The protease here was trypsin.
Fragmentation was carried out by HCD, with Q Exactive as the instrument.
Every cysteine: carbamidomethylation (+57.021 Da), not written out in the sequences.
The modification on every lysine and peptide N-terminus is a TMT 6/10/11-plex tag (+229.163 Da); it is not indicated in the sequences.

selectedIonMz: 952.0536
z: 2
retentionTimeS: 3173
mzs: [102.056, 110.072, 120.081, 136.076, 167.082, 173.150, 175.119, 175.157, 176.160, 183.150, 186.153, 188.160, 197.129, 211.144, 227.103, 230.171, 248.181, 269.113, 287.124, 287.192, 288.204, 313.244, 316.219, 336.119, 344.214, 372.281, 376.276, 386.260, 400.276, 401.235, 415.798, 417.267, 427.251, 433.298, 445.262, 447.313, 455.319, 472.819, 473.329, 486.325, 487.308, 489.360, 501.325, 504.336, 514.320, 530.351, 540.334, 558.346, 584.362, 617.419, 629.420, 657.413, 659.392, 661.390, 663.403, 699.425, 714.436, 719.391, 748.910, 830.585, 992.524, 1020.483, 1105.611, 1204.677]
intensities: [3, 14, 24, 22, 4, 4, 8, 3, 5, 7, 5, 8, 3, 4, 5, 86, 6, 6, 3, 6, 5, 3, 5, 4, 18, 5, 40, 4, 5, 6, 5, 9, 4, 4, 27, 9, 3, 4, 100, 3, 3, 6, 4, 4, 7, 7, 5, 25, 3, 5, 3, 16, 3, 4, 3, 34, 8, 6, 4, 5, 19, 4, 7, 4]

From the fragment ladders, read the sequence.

Precursor m/z 952.0536 at 2+ works out to 1902.093 Da neutral mass.

y ladder from the C-terminus, baseline water + proton = 19.018:
y1 376.276: +357.258 = K(+229.16)
y2 473.329: +97.053 = P
y4 699.425: +226.096 = a gap, perhaps E + P
Interval from the last y ion to the full peptide (MH+): 1203.67 = an unassigned stretch

With a proton (1.007) as the starting point, the b ladder from the N-terminus reads:
b1 344.214: +343.207 = N with the terminal +229.16
b2 445.262: +101.048 = T
b3 558.346: +113.084 = L/I
b4 657.413: +99.067 = V
b5 714.436: +57.023 = G
b7 992.524: +278.088 = a gap, perhaps D + Y, or M + M(+15.99)
b8 1105.611: +113.087 = L/I
b9 1204.677: +99.066 = V

These singly charged ions give only part of the sequence: NTLVG<gap 278.088>LV<gap 226.096>PK. Any L could be I.

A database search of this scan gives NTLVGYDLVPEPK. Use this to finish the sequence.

Gap 278.088 -> YD (278.090)
Gap 226.096 -> PE (226.095)
Its calculated mass is 1902.087 Da, and the precursor gives 1902.093.

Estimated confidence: 0.99
Assignments: [(102.06, "immonium E"), (136.08, "immonium Y"), (197.13, "VP internal"), (227.10, "PE internal"), (230.17, "cleaved tag"), (316.22, "a1"), (336.12, "GYD internal"), (344.21, "b1"), (376.28, "y1"), (417.27, "a2"), (427.25, "b2-18"), (445.26, "b2"), (455.32, "y2-18"), (473.33, "y2"), (530.35, "a3"), (540.33, "b3-18"), (558.35, "b3"), (584.36, "y3-18"), (629.42, "a4"), (657.41, "b4"), (699.43, "y4"), (714.44, "b5"), (992.52, "b7"), (1105.61, "b8"), (1204.68, "b9")]